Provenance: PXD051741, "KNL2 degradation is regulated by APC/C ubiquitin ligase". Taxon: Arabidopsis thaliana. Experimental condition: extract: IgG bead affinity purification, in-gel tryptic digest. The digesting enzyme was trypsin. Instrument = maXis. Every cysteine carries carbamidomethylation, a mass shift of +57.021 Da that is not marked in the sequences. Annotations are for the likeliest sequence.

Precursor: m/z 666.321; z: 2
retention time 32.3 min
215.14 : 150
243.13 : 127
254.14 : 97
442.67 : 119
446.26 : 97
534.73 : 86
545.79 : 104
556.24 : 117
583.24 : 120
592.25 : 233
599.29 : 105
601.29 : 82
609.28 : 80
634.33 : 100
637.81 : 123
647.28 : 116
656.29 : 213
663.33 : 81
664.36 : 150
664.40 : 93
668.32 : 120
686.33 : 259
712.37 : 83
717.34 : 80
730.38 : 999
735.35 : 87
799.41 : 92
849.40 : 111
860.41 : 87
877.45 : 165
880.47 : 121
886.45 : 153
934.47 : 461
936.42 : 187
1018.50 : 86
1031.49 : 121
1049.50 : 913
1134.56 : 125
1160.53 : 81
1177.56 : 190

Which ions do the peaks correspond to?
[(730.38, "y7"), (1049.50, "y10"), (934.47, "y9"), (1177.56, "y11"), (877.45, "y8"), (637.81, "y12(2+)"), (1031.49, "y10-H2O"), (1160.53, "y11-NH3")]

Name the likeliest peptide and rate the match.
GPQN[Deamidated]GFPSSGLNR 99%

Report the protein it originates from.
Protein transport protein SEC23 E (SEC23E, Q9LUG1), residues 219 to 231 (shared; other genes: 2).

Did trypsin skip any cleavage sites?
Zero missed sites.